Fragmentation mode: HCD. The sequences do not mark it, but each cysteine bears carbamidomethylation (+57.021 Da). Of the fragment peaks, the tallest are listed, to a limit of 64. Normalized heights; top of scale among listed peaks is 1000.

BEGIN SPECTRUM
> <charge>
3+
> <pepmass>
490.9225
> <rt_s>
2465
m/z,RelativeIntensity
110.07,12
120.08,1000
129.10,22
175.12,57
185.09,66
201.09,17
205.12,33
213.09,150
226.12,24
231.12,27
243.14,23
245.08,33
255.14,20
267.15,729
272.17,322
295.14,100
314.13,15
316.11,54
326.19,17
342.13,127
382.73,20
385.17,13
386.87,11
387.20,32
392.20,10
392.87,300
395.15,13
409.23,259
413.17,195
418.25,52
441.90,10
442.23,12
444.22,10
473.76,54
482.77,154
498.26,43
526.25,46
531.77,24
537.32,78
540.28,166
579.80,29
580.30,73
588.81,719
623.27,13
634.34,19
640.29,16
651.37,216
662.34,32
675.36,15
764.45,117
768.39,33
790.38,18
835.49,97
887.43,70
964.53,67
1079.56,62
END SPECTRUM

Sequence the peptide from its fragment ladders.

The 3+ precursor at m/z 490.9225 corresponds to a neutral mass of 1469.746 Da.

y ions read from the C-terminal end; the starting point is water plus a proton (19.018):
y1 175.12: +156.10 = R
y2 272.17: +97.05 = P
y3 409.23: +137.06 = H
y4 537.32: +128.09 = K
y5 651.37: +114.05 = N
y6 764.45: +113.08 = L/I
y7 835.49: +71.04 = A
y8 964.53: +129.04 = E
y9 1079.56: +115.03 = D
From the last y ion up to MH+: 391.19 = an unassigned stretch

These steps get as far as [391.19]DEALNKHPR, leaving the gaps open. Read L as L or I.

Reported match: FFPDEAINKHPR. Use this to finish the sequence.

FFP weighs 391.190, for the gap of 391.19.
Its calculated mass is 1469.742 Da, and the precursor gives 1469.746.

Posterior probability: 0.99
Annotation:
175.12: y1
272.17: y2
409.23: y3
205.12: y3++
537.32: y4
651.37: y5
326.19: y5++
764.45: y6
382.73: y6++
835.49: y7
418.25: y7++
964.53: y8
482.77: y8++
1079.56: y9
540.28: y9++
588.81: y10++
392.87: y10+++
662.34: y11++
441.90: y11+++
295.14: b2
531.77: b9++
255.14: y2-NH3
634.34: y5-NH3
473.76: y8-H2O++
579.80: y10-H2O++
580.30: y10-NH3++
267.15: a2
185.09: internal PD-CO
201.09: internal EA
213.09: internal PD
243.14: internal NK
245.08: internal DE
316.11: internal DEA
342.13: internal PDE
413.17: internal PDEA
526.25: internal PDEAI
640.29: internal PDEAIN
110.07: Imm-H
120.08: Imm-F
442.23: y11+++ isotope